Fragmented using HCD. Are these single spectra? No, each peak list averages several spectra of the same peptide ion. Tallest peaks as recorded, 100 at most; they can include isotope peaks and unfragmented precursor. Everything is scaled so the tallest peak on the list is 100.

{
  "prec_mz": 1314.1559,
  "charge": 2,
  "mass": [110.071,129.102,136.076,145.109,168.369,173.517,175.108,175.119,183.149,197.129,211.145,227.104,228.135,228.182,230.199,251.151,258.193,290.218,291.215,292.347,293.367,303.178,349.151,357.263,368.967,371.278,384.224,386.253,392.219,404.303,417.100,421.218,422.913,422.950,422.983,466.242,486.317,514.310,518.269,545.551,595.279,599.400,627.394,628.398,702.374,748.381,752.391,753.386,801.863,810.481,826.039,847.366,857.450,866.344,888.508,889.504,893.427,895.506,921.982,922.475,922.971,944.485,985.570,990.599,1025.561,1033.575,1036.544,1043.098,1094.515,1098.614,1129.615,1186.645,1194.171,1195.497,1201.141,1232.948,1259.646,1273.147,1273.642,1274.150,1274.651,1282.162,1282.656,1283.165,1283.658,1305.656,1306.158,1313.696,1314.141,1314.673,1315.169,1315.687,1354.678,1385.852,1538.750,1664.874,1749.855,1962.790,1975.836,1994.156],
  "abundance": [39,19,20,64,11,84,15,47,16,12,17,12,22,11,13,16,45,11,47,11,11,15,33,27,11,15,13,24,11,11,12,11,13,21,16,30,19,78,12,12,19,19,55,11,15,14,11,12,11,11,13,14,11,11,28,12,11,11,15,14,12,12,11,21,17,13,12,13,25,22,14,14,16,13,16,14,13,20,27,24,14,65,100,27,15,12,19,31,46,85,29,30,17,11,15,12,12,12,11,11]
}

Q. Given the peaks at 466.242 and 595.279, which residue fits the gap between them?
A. The interval measures 129.037 and matches glutamate (E), residue mass 129.043.

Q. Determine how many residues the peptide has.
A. Residues: 19.

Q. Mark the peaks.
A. y1 +R (175.119), y2 +Q (303.178), y3 +Y (466.242), y4 +E (595.279), y8 (1094.515), y10 +FI (1354.678), b1 +(itraq4)-L (258.193), b2 +Q (386.253), b3 +Q (514.310), b4 +L (627.394), b6 +FN (888.508), b7 +H (1025.561), y12-CH4SO (1538.750), a1 (230.199), a3 (486.317), a4 (599.400), p-CH4SO^2+ (1282.162), p-NH3^2+ (1305.656), p^2+ (1314.141), H immonium (110.071), Y immonium (136.076), cleaved tag (145.109), b4 M+1 (628.398), b6 M+1 (889.504), p-CH4SO^2+ M+1 (1282.656), p-CH4SO^2+ M+2 (1283.165), p-CH4SO^2+ M+3 (1283.658), p-NH3^2+ M+1 (1306.158)

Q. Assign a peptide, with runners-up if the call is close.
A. (itraq4)-LQQLFNHTM(ox)FILEQEEYQR, 99%

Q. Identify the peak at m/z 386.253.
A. The m/z 386.253 peak is b2, meaning the first 2 residues (LQ), charge 1+.

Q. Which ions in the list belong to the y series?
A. y1, y2, y3, y4, y8 and y10.

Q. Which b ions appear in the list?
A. b1, b2, b3, b4, b6 and b7.